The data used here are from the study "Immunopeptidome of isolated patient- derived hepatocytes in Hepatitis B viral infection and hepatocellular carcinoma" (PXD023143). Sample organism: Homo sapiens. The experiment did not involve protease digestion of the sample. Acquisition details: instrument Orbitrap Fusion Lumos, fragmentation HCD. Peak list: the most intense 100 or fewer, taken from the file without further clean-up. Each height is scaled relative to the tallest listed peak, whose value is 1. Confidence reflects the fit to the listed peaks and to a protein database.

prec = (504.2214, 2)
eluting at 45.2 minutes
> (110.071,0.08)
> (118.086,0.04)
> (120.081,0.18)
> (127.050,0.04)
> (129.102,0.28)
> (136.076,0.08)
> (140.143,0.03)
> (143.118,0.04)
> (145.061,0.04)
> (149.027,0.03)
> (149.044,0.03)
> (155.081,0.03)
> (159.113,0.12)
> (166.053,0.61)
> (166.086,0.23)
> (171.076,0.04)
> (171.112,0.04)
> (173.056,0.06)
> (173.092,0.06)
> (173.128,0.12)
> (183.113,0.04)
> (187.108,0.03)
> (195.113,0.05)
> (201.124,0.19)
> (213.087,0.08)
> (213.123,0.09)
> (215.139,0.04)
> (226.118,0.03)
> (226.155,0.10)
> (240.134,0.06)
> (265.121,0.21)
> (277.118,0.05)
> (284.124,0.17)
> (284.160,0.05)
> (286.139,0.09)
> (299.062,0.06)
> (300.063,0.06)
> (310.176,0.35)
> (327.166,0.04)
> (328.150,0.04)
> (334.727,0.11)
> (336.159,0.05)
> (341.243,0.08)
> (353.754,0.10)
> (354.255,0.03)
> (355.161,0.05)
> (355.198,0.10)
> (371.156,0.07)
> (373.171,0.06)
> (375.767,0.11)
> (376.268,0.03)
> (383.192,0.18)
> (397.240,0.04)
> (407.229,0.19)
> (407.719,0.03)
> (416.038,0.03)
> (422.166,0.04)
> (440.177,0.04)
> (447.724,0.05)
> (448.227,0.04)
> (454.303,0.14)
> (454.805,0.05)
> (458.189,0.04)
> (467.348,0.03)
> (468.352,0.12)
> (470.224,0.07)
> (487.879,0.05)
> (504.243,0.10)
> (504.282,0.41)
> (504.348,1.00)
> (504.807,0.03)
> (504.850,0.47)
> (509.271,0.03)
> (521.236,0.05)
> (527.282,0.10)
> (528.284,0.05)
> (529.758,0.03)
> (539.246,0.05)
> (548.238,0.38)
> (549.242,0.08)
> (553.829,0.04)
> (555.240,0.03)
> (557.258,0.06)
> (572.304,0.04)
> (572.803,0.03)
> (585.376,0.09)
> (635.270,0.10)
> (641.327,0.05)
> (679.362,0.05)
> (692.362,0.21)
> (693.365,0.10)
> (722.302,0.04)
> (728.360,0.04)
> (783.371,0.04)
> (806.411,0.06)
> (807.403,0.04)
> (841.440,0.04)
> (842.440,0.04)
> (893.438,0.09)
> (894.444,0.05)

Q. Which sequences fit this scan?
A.
  GDLSSPDAVM(ox) (0.99)

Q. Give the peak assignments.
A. 145.061 [a2], 166.053 [y1], 173.056 [b2], 201.124 [y2-64], 265.121 [y2], 284.124 [int(PDA)], 286.139 [b3], 336.159 [y3], 355.161 [b4-18], 371.156 [int(SPDA)], 373.171 [b4], 383.192 [int(PDAV)], 539.246 [b6-18], 548.238 [y5], 549.242 [y5 13C], 557.258 [b6], 635.270 [y6], 722.302 [y7]